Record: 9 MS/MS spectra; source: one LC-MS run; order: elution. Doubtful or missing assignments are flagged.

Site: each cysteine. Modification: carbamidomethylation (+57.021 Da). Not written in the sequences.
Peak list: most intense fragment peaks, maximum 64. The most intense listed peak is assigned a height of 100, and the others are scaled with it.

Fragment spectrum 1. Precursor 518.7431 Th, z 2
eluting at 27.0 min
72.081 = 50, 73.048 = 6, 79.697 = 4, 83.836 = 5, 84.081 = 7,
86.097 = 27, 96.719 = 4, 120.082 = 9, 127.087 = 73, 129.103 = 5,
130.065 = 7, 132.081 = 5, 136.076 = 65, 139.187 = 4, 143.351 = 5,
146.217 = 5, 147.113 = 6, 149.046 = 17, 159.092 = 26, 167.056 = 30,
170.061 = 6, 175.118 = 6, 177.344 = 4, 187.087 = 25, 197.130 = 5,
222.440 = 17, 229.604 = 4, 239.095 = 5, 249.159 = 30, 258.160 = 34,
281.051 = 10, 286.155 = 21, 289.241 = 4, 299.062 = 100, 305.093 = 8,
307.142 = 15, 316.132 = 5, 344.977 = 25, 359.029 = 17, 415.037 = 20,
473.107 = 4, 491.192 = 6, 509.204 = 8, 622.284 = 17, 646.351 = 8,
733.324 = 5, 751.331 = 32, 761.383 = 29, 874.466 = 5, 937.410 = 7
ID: VWELS(fo)SCK
How sure: possible, 45%
Other candidates: VWELSS(fo)CK (possible, 45%)
Fragment ions for the leading candidate: 72.081 imm(V), 258.160 a2, 751.331 y6, 86.097 imm(L/I), 159.092 imm(W), 286.155 b2, 622.284 y5, 307.142 y2, 509.204 y4, 937.410 y7, 84.081 imm(K-NH3), 147.113 y1, 491.192 y4-H2O, 733.324 y6-H2O, 129.103 y1-H2O

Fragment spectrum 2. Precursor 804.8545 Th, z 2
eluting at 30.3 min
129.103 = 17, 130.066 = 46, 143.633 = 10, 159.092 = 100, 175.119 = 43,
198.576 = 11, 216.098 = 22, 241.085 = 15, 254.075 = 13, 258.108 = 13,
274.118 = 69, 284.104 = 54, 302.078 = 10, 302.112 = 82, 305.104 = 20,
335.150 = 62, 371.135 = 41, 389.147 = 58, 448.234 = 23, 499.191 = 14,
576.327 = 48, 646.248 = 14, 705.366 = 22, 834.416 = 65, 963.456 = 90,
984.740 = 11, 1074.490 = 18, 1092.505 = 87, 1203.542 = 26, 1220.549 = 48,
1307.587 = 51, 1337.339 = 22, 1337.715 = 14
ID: (fo)-SWSQEEEEKLCR
How sure: probable, 90%
Other candidates: nothing close
Fragment ions: 159.092 imm(W), 963.456 y7, 1092.505 y8, 302.112 b2, 274.118 a2, 834.416 y6, 335.150 y2, 389.147 b3, 284.104 b2-H2O, 1307.587 y10, 576.327 y4, 1220.549 y9, 175.119 y1, 371.135 b3-H2O, 1203.542 y9-NH3, 448.234 y3, 216.098 int(SQ), 705.366 y5, 1074.490 y8-H2O, 646.248 b5, 499.191 b4-H2O, 258.108 int(QE)

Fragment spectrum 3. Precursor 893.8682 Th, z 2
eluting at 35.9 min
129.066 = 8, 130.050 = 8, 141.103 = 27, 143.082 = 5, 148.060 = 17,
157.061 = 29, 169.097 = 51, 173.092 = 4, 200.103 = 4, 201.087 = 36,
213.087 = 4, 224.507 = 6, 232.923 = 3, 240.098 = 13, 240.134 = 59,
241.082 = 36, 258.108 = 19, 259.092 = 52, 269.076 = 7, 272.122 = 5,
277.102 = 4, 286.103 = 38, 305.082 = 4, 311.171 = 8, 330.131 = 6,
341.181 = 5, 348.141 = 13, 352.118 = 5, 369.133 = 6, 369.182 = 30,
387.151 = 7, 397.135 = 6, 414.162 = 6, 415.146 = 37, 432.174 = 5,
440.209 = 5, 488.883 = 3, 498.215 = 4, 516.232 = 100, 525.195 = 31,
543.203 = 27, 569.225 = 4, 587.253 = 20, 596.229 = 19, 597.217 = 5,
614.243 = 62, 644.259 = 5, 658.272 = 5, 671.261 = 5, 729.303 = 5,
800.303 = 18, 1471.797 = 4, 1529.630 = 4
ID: (fo)-QEEQAGEEEAAAPAAEE
How sure: probable, 90%
Other candidates: nothing close
Fragment ions: 516.232 y5, 614.243 b5, 240.134 int(AAP), 259.092 y2-H2O, 169.097 int(AP), 286.103 b2, 415.146 b3, 201.087 int(EA), 525.195 b4-H2O, 157.061 b1, 141.103 int(AP-CO), 543.203 b4, 596.229 b5-H2O, 258.108 a2, 800.303 b7, 148.060 y1, 348.141 y3, 311.171 int(AAAP), 130.050 y1-H2O, 129.066 a1, 387.151 a3, 269.076 b2-NH3, 330.131 y3-H2O, 397.135 b3-H2O, 272.122 int(EAA), 143.082 int(AA), 671.261 b6, 597.217 b5-NH3, 498.215 y5-H2O, 173.092 int(EA-CO), 277.102 y2, 200.103 int(QA)

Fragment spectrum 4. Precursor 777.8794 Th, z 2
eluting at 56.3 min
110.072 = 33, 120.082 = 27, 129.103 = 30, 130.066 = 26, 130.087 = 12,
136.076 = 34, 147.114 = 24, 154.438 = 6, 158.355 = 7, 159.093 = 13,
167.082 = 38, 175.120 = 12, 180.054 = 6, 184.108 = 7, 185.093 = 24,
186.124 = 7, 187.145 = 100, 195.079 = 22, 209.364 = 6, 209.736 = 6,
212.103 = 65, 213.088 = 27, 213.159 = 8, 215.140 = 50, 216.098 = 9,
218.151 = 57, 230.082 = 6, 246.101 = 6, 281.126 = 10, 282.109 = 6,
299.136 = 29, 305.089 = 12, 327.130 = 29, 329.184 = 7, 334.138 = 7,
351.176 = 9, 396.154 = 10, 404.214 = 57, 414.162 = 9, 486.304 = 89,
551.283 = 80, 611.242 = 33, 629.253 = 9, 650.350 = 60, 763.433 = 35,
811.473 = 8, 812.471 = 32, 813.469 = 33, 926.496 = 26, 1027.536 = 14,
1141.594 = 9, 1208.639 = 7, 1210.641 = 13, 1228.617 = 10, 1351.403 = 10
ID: (fo)-SPNSNTYIVFGEAK
How sure: likely, 80%
Other candidates: SPNS(fo)NTYIVFGEAK (unlikely, 5%); something else (unlikely, 15%)
Fragment ions for the leading candidate: 551.283 y5, 212.103 int(PN), 650.350 y6, 404.214 y4, 218.151 y2, 763.433 y7, 136.076 imm(Y), 611.242 b6-H2O, 129.103 y1-H2O, 327.130 b3, 299.136 a3, 213.088 b2, 120.082 imm(F), 926.496 y8, 147.114 y1, 185.093 a2, 195.079 b2-H2O, 1027.536 y9, 130.087 y1-NH3, 1228.617 y11, 396.154 b4-H2O, 1141.594 y10, 414.162 b4, 629.253 b6, 216.098 int(NT), 213.159 int(IV), 329.184 y3-H2O, 184.108 int(PN-CO), 334.138 int(FGE)

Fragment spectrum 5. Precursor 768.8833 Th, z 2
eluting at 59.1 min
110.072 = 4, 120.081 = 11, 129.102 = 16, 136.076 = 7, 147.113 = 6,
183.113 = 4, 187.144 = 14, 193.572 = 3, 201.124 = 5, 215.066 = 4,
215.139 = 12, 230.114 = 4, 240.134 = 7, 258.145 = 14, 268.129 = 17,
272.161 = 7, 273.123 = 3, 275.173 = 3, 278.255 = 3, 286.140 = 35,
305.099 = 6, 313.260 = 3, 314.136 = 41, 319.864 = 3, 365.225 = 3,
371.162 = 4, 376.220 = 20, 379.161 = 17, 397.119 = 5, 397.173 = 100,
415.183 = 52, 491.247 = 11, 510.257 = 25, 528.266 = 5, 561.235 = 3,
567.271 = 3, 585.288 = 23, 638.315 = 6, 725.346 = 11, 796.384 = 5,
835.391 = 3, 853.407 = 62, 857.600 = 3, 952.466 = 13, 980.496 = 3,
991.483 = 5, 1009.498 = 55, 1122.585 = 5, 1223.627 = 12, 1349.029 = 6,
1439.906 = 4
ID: (fo)-EGVTLGVGASFDTQK
How sure: probable, 90%
Other candidates: nothing close
Fragment ions: 397.173 b4-H2O, 853.407 y8, 1009.498 y10, 415.183 b4, 314.136 b3, 286.140 a3, 510.257 b5-H2O, 585.288 b6, 376.220 y3, 129.102 y1-H2O, 187.144 int(TL-CO), 258.145 y2-NH3, 952.466 y9, 215.139 int(TL), 1223.627 y12, 725.346 y6, 491.247 y4, 120.081 imm(F), 272.161 int(TLG), 147.113 y1, 638.315 y5, 796.384 y7, 528.266 b5, 201.124 int(VT), 991.483 y10-H2O, 1122.585 y11, 183.113 int(VT-H2O), 230.114 int(TQ), 215.066 b2, 275.173 y2, 835.391 y8-H2O

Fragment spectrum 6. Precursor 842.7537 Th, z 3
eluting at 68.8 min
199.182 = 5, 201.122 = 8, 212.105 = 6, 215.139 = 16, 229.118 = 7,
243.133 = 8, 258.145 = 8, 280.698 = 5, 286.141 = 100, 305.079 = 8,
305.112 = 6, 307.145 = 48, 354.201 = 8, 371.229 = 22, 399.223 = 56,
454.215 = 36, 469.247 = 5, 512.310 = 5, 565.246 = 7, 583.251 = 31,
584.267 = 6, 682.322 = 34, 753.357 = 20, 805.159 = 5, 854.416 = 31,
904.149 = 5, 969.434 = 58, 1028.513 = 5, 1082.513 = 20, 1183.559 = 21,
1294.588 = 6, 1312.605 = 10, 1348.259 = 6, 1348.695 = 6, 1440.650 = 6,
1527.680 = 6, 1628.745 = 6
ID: GVEIISGLQTSQETLDTAVEFCK picked at isotope +1
How sure: probable, 95%
Other candidates: nothing close
Fragment ions: 286.141 b3, 969.434 y8, 399.223 b4, 307.145 y2, 454.215 y3, 682.322 y5, 854.416 y7, 583.251 y4, 371.229 a4, 1183.559 y10, 1082.513 y9, 753.357 y6, 215.139 int(TL), 1312.605 y11, 243.133 int(EI), 201.122 int(IS), 258.145 a3, 229.118 int(VE), 565.246 y4-H2O, 1628.745 y14, 1527.680 y13, 1294.588 y11-H2O, 1440.650 y12, 512.310 b5

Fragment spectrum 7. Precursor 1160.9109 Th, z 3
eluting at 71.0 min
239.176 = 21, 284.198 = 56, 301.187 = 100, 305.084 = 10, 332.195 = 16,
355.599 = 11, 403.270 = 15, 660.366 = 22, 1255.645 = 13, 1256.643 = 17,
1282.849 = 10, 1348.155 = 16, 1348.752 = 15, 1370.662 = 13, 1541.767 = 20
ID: VALFLGSDESSYVNAQAWAVDGGLSSGHPYVPGK picked at isotope +2
How sure: possible, 55%
Other candidates: something else (possible, 45%)
Fragment ions: 301.187 y3, 284.198 b3, 660.366 y6, 1256.643 y13 iso1, 332.195 int(ALF), 1255.645 y13, 1370.662 y14

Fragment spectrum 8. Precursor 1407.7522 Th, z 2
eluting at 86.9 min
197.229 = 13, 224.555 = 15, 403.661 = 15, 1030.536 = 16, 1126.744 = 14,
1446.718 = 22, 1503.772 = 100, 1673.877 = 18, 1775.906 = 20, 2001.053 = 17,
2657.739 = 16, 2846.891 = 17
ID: VVQTEGAGALLTGIGPTFAGYFLQGAFK picked at isotope +1
How sure: possible, 60%
Other candidates: something else (possible, 40%)
Fragment ions: 1503.772 y14, 1446.718 y13, 1673.877 y16, 2001.053 y19, 1030.536 y9

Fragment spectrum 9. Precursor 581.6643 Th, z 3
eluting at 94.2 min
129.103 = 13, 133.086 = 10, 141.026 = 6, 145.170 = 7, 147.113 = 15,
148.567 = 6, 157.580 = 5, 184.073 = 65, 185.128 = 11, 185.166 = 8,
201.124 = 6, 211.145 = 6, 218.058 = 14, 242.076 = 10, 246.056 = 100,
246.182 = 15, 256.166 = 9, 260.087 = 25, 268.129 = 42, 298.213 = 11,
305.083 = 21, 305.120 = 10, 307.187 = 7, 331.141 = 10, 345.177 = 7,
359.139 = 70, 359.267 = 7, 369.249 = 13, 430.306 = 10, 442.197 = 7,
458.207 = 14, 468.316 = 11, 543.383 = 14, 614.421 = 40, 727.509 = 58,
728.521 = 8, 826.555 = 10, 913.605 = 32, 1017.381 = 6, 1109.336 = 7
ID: (fo)-GCIVGSDLSVLALAIVK
How sure: probable, 90%
Other candidates: nothing close
Fragment ions: 246.056 b2, 359.139 b3, 727.509 y7, 614.421 y6, 913.605 y9, 260.087 int(GSD), 147.113 y1, 246.182 y2, 458.207 b4, 218.058 a2, 543.383 y5, 369.249 int(LALA), 129.103 y1-H2O, 185.128 int(LA), 298.213 int(LAL), 430.306 y4, 331.141 a3, 242.076 int(GSD-H2O), 256.166 int(ALA), 359.267 y3, 201.124 int(LS)

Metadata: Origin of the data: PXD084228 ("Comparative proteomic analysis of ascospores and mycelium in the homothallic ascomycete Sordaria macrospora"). The sample comes from Sordaria macrospora. The study compares the proteomes of wild-type Sordaria macrospora sexual spores (ascospores) and vegetative mycelium to understand spore stress resistance. Three biological replicates per stage were analysed by label-free quantitative LC-MS after gel fractionation of each sample. Proteins were cut into peptides with trypsin. Instrument and fragmentation method: Q Exactive HF, HCD.